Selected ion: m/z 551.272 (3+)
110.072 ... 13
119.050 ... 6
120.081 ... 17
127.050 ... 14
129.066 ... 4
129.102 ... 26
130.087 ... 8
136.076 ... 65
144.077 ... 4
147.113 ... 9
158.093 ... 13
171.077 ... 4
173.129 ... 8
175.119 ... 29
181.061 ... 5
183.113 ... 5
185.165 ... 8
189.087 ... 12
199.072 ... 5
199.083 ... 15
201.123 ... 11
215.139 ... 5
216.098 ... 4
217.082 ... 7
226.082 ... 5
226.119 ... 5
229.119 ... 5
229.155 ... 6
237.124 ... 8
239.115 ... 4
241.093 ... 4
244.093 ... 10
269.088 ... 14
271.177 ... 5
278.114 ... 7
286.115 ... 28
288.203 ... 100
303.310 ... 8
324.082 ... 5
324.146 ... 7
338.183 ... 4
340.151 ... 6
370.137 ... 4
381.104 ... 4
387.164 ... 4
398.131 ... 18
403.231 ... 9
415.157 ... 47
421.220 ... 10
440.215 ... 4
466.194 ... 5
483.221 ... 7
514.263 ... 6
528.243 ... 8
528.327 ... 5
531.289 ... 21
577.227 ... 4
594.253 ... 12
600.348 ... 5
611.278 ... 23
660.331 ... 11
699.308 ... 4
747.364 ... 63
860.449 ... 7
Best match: [Carbamidomethyl]-NNEITYLSEQDLR
Confidence in the match: 70%
Assigned peaks: 136.076 [Y immonium], 144.077 [a1], 158.093 [y1-NH3], 173.129 [int(LS-CO)], 175.119 [y1], 183.113 [int(LS-H2O)], 189.087 [int(SE-CO)], 199.072 [int(SE-H2O)], 201.123 [int(LS)], 215.139 [int(IT)], 216.098 [int(NE-CO)], 217.082 [int(SE)], 226.082 [int(NE-H2O)], 229.119 [int(DL)], 244.093 [int(NE)], 269.088 [b2-NH3], 271.177 [y2-NH3], 286.115 [b2], 288.203 [y2], 387.164 [a3], 398.131 [b3-NH3], 403.231 [y3], 415.157 [b3], 514.263 [y4-NH3], 528.243 [b4], 531.289 [y4], 611.278 [b5-H2O], 660.331 [y5], 747.364 [y6], 860.449 [y7]

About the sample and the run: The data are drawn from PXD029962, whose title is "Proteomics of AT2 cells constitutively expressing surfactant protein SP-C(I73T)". Organism(s): Mus musculus. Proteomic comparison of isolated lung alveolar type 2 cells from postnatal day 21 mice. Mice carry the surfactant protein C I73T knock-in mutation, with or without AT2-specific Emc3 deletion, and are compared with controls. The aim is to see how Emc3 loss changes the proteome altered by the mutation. AT2 cells isolated, proteins extracted by MPLEx, reduced, alkylated, trypsin digested, C18 desalted; nanoLC (70 cm C18) on Q Exactive HF-X, data-dependent HCD, label-free. Digestion was done with trypsin. The fragments were produced by HCD.